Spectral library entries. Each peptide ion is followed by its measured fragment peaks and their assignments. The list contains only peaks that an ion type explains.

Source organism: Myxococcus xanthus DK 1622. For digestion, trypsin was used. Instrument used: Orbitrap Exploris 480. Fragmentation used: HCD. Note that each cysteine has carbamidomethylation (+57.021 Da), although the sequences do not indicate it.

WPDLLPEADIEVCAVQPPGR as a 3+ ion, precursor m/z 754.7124
298.1390 5 (internal-PEA); 326.1723 6 (internal-PDL); 329.1933 8 (y3); 331.1449 14 (internal-VCA);
409.2232 8 (y4-NH3); 413.1672 9 (internal-PEAD); 426.2463 100 (y4); 537.2835 5 (y5-NH3);
554.3056 39 (y5); 597.3397 5 (a5); 625.3384 25 (b5); 653.3721 25 (y6);
724.4116 30 (y7); 867.4385 5 (y16-NH3²⁺); 884.4398 52 (y8); 932.4787 20 (y17²⁺);
983.5117 20 (y9); 1037.4983 38 (b9); 1112.5570 10 (y10); 1150.5736 17 (b10);
1279.6204 32 (b11); 1378.6949 11 (b12)
Chance of being right: 98%

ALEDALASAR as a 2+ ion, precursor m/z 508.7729
256.1667 1 (internal-ALA); 298.1040 3 (internal-EDA-H2O); 300.1559 2 (internal-DAL); 314.1717 5 (b3);
316.1147 5 (internal-EDA); 316.1634 1 (y3-NH3); 333.1883 20 (y3); 358.1615 3 (internal-LED);
404.2255 47 (y4); 411.1866 5 (b4-H2O); 429.1974 6 (b4); 472.2419 3 (a5);
473.2559 2 (y9²⁺); 482.2195 3 (b5-H2O); 500.2300 6 (b5); 517.3096 32 (y5);
588.3467 33 (y6); 613.3185 1 (b6); 684.3494 1 (b7); 685.3599 1 (y7-H2O);
703.3732 63 (y7); 814.4054 9 (y8-H2O); 832.4161 100 (y8); 945.5026 2 (y9)
Chance of being right: 99%